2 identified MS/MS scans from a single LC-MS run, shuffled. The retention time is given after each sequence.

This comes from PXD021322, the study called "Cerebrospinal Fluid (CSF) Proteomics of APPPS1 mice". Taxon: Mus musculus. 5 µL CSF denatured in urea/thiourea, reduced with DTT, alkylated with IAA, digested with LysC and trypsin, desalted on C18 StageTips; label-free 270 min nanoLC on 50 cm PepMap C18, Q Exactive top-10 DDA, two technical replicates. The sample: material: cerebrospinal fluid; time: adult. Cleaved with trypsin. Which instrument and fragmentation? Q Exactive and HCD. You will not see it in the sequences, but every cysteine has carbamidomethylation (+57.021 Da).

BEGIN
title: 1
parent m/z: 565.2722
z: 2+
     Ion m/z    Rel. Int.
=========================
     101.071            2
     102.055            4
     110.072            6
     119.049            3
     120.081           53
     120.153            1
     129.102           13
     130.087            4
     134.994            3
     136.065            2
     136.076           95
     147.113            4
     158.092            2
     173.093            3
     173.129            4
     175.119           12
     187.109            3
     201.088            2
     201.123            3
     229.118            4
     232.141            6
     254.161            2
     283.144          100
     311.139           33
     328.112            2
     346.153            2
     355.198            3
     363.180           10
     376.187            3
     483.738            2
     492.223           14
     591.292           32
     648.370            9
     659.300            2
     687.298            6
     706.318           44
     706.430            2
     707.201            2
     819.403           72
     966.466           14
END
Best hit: YFLDVEMGR
Confidence: 0.99
Runners-up: none in contention
Ions assigned:
ion	m/z
imm. E	102.055
imm. F	120.081
imm. Y	136.076
y1-NH3+	158.092
y1+	175.119
internal LD-CO	201.123
internal LD	229.118
y2+	232.141
a2+	283.144
b2+	311.139
y3-NH3+	346.153
y3+	363.180
internal FLD	376.187
y8++	483.738
y4+	492.223
y5+	591.292
y6+	706.318
y7+	819.403
y8+	966.466
Elution time: 124.6 minutes

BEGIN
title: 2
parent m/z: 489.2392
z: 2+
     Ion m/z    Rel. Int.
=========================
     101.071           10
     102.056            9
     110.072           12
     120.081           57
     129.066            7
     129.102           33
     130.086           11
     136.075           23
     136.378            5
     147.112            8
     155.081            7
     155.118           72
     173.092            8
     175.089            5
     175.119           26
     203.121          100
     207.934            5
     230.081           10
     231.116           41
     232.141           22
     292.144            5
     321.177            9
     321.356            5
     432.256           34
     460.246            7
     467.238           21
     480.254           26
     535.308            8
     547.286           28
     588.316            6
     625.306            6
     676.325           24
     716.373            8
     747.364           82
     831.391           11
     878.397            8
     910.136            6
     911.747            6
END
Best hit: VMAEN(deam)SIGR
Confidence: 0.99
Runners-up: none in contention
Ions assigned:
ion	m/z
imm. E	102.056
y1+	175.119
a2+	203.121
b2+	231.116
y2+	232.141
y4+	432.256
y5+	547.286
y6+	676.325
y7+	747.364
y8+	878.397
Elution time: 39.8 minutes